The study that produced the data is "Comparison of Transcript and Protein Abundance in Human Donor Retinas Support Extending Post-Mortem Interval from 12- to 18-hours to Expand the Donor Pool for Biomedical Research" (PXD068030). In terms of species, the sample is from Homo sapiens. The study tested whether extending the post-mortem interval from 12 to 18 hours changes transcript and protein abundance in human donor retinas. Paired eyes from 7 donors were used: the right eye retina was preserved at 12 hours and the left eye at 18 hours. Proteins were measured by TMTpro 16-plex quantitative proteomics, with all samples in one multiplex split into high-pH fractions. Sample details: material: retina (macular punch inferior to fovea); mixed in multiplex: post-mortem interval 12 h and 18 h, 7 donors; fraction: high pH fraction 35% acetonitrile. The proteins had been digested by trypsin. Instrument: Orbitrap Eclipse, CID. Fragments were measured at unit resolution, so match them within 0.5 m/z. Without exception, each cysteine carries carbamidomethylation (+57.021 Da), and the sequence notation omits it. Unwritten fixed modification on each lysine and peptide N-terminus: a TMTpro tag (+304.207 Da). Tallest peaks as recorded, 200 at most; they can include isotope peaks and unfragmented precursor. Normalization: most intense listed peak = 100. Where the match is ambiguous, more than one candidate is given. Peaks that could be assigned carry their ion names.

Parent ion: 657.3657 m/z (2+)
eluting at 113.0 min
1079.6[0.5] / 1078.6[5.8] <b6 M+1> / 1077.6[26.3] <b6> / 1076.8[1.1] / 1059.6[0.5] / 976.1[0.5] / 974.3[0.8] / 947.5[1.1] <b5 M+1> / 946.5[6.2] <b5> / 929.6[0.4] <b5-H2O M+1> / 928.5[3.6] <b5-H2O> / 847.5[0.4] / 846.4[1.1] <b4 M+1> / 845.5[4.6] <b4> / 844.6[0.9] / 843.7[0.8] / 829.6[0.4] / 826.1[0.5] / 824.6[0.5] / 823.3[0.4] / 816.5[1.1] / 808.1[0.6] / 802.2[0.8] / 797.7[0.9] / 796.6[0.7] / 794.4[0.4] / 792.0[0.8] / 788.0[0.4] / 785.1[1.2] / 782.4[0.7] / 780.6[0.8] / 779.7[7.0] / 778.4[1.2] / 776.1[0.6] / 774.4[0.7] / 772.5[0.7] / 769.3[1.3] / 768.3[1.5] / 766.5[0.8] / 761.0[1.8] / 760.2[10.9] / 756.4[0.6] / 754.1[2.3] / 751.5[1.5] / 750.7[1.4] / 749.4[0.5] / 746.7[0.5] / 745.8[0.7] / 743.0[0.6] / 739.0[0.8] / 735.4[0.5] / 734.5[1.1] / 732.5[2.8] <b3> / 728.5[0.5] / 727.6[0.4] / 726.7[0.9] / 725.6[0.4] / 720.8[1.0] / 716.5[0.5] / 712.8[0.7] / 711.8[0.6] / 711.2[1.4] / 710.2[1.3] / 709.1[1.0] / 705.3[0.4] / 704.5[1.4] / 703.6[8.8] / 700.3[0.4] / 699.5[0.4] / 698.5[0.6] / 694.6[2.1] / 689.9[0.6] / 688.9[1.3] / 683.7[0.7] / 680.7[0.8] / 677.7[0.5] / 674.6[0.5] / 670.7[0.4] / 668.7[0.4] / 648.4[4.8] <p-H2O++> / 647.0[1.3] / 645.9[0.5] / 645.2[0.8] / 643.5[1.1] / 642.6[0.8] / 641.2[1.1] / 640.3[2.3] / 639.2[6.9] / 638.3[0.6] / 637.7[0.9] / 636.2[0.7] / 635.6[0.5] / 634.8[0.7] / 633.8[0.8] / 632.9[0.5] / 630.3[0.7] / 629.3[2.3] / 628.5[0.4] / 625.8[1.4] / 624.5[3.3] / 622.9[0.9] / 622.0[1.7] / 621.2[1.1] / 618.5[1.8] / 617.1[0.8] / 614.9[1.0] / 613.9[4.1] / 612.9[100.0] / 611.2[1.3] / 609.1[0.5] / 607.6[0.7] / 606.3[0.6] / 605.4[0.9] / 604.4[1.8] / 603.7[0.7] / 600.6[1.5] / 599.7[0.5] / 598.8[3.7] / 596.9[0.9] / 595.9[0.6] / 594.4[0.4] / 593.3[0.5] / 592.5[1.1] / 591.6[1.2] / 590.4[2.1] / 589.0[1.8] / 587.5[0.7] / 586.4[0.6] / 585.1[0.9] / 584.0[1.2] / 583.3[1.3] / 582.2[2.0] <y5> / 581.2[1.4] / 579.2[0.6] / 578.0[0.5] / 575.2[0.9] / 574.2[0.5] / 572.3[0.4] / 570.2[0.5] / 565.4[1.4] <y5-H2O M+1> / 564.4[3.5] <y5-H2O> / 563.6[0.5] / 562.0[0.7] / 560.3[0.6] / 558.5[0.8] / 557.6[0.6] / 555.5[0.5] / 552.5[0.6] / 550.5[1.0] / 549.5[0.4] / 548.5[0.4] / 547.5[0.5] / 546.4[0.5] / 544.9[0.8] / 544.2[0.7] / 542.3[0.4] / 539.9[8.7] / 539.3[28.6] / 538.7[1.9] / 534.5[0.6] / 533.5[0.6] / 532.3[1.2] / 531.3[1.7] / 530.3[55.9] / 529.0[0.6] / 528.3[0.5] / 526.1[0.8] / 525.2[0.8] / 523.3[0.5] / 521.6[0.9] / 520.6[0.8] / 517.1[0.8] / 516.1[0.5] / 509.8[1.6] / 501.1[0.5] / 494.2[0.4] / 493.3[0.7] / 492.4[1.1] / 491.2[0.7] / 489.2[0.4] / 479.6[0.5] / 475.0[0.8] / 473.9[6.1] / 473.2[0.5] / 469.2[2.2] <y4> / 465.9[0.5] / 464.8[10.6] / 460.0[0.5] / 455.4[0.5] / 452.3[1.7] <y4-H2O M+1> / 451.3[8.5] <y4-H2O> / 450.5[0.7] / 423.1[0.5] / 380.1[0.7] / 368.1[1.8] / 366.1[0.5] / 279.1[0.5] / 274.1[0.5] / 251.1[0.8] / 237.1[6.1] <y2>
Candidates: {"WLQLTMFA": "90%"}
Elemental formula: C57[13C]7H97N11[15N]2O14S
Calculated mass: 1312.7174 Da
Precursor error: -0.4 ppm
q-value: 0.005
Species: Homo sapiens
Measured neutral mass: 1312.717 Da